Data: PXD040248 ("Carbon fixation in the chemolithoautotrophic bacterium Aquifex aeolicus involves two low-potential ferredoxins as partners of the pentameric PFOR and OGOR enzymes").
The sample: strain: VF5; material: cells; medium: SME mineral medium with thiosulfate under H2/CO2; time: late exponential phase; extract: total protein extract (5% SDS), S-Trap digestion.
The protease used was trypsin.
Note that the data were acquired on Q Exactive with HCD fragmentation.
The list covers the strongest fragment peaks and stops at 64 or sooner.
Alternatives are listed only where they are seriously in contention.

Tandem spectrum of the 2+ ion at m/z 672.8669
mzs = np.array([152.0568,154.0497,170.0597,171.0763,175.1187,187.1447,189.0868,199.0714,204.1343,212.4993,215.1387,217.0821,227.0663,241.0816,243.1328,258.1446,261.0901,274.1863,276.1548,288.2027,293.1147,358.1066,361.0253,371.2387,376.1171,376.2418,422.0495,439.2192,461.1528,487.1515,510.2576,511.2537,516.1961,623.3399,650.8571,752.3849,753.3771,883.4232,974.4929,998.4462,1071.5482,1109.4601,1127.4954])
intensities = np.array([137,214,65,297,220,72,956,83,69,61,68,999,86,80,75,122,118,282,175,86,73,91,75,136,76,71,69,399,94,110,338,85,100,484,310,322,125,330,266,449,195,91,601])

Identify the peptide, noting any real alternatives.
1. TLRPFPTEEVR (prob. 0.99)

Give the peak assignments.
mz,ion
175.12,y1
274.19,y2
439.22,y7 2+
974.49,y8
215.14,b2
371.24,b3
1071.55,b9
187.14,a2
Further peaks fit a co-eluting peptide: SEEDMELAYEK (2+), giving b2 217.08, y2 276.15, b4 461.15, y4 510.26, y5 623.34, y6 752.38, y7 883.42, y8 998.45, y9 1127.50